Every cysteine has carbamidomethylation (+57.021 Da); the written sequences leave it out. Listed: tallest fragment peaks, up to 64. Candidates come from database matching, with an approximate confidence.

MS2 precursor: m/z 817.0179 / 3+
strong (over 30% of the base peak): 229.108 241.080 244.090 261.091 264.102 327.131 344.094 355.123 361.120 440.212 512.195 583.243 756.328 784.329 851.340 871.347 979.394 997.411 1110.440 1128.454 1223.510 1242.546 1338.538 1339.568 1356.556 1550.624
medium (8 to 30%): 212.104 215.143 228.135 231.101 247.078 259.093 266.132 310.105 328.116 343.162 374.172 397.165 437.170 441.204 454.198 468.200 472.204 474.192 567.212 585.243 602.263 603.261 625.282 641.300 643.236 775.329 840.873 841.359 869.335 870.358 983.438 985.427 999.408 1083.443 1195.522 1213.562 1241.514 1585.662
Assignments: 264.102 = y2; 259.093 = b2; 869.335 = b7; 997.411 = b8; 1128.454 = b9; 1241.514 = b10; 1356.556 = b11; 1585.662 = b13; 247.078 = y2-NH3; 361.120 = y3-NH3; 602.263 = y5-H2O; 241.080 = b2-H2O; 355.123 = b3-H2O; 468.200 = b4-H2O; 583.243 = b5-H2O; 851.340 = b7-H2O; 979.394 = b8-H2O; 1110.440 = b9-H2O; 1223.510 = b10-H2O; 1338.538 = b11-H2O; 784.329 = b13-H2O 2+; 840.873 = b14-H2O 2+; 841.359 = b14-NH3 2+; 231.101 = a2; 228.135 = NL internal; 261.091 = ME internal; 343.162 = NLD internal; 374.172 = LME internal; 397.165 = MHQ internal; 472.204 = ENLD internal; 512.195 = DMHQ internal
Best match: EENLDMHQMLDQTLMELNNM
Reliability: highly likely
Elemental formula: C99H161N27O37S4
Explained intensity: 58%
Backbone bonds with an ion: 8 of 19
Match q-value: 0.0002
Neutral mass: 2448.032 Da

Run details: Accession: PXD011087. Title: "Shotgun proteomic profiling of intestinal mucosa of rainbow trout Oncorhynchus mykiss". Source organism: Oncorhynchus mykiss. The sample: material: posterior intestinal mucosa; treatment: mock exposure (sterile tryptic soya broth); time: 3 days post exposure; extract: FASP tryptic digest. The proteins underwent trypsin digestion. MS instrument: TripleTOF 5600.